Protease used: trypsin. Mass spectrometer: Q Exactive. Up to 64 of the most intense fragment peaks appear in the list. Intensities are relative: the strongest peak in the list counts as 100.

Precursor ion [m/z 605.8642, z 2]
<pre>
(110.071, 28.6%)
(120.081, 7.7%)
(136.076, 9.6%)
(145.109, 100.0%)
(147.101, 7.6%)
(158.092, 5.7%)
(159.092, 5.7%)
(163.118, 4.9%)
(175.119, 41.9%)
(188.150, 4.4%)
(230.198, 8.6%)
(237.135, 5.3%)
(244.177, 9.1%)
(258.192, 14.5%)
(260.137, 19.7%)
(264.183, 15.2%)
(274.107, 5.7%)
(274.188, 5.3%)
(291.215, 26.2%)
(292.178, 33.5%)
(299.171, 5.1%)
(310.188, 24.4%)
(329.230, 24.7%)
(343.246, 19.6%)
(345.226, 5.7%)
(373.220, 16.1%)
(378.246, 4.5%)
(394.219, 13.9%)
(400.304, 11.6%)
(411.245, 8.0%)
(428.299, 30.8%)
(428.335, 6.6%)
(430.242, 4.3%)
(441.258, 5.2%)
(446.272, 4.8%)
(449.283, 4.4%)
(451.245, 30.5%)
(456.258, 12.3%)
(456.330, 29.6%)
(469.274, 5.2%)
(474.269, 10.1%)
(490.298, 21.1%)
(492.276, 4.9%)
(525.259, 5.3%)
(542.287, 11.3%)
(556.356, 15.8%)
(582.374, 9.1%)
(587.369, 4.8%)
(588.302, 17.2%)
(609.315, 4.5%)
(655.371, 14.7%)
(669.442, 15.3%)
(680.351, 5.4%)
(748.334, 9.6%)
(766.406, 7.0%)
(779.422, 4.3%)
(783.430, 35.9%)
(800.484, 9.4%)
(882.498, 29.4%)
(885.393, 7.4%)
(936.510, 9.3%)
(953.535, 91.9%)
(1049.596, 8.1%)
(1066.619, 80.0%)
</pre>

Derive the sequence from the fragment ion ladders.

The neutral mass is 1209.714 Da for the 2+ precursor at m/z 605.8642.

Here is the y series, read from the C-terminus and starting from water plus a proton (19.018):
y1 175.119: +156.101 = R
y2 274.188: +99.069 = V
y3 411.245: +137.057 = H
y4 542.287: +131.042 = M
y5 655.371: +113.084 = L/I
y6 783.430: +128.059 = Q
y7 882.498: +99.068 = V
y8 953.535: +71.037 = A
From the last y ion to the intact peptide (MH+): 257.19 = L/I with the terminal +144.10

For the b series, read from the N-terminus and start from a proton (1.007):
b1 258.192: +257.185 = L/I with the terminal +144.10
b2 329.230: +71.038 = A
b3 428.299: +99.069 = V
b4 556.356: +128.057 = Q
b5 669.442: +113.086 = L/I
b6 800.484: +131.042 = M
Gap from the last b ion to MH+ - H2O: 392.23 = a gap, not read here

Peptide match (+144.10)-IAVQLMHVR; calc. mass 1209.714 Da. The steps do not tell L from I, so the letters chosen there are not shown by the ladders.

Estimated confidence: 99%
Ion assignments:
- 175.119: y1
- 274.188: y2
- 411.245: y3
- 542.287: y4
- 655.371: y5
- 783.430: y6
- 882.498: y7
- 953.535: y8
- 258.192: b1
- 329.230: b2
- 428.299: b3
- 556.356: b4
- 669.442: b5
- 800.484: b6
- 469.274: b7^2
- 158.092: y1-NH3
- 394.219: y3-NH3
- 525.259: y4-NH3
- 766.406: y6-NH3
- 936.510: y8-NH3
- 230.198: a1
- 400.304: a3
- 237.135: int(HV)
- 299.171: int(AVQ)
- 110.071: immonium H
- 145.109: whole tag